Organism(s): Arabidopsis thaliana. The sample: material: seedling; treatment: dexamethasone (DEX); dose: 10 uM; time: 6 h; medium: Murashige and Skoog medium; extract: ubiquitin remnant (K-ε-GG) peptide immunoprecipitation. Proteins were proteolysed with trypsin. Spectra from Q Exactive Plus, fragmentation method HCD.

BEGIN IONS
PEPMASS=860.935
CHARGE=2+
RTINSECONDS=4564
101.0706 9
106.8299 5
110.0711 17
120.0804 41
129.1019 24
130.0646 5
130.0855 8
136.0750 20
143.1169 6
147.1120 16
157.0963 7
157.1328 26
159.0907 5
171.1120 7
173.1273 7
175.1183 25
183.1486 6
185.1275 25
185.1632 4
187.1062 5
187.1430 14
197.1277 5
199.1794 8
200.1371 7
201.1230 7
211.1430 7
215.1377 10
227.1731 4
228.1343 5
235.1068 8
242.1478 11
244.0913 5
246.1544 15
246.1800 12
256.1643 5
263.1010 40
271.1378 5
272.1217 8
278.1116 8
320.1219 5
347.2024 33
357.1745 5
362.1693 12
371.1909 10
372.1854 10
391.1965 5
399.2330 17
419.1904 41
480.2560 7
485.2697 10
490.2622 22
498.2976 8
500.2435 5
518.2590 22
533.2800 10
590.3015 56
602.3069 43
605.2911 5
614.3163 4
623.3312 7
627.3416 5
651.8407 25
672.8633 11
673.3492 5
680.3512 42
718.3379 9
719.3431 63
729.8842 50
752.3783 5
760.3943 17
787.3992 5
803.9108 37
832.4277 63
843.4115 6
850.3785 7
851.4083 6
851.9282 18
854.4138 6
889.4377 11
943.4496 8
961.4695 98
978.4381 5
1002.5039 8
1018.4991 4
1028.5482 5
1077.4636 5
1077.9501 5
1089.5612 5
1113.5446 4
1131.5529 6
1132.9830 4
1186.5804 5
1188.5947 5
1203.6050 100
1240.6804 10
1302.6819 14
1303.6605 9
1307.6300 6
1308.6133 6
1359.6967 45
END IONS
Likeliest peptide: FDVGVK(gg)EIEGWTAR
Estimated probability: 99%
Other possibilities: n/a
Matched intensity: 68% | Cleavages seen: 13 of 13 | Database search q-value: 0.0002
Peaks accounted for: {"y9": 1203.6050, "y8": 961.4695, "y6": 719.3431, "y7": 832.4277, "y5": 590.3015, "y12^2": 729.8842, "y11": 1359.6967, "y9^2": 602.3069, "y11^2": 680.3512, "Imm-F": 120.0804, "b4": 419.1904, "b2": 263.1010, "y3": 347.2024, "y1": 175.1183, "y10^2": 651.8407, "int(VG-CO)": 129.1019, "a5": 490.2622, "b5": 518.2590, "p-H2O^2": 851.9282, "b6": 760.3943, "int(GVK(gg))": 399.2330, "y2": 246.1544, "y10": 1302.6819, "b3": 362.1693, "b7": 889.4377, "y4": 533.2800, "int(DVGV)": 371.1909, "int(K(gg)E)": 372.1854, "int(K(gg)EI)": 485.2697, "a2": 235.1068, "int(VGVK(gg))": 498.2976, "int(DVG)": 272.1217, "int(VG)": 157.0963, "b9": 1131.5529, "Imm-W": 159.0907, "y9-NH3": 1186.5804, "b5-H2O": 500.2435, "y13^2": 787.3992, "b10": 1188.5947, "int(VGV)": 256.1643, "a4": 391.1965, "b9-H2O": 1113.5446}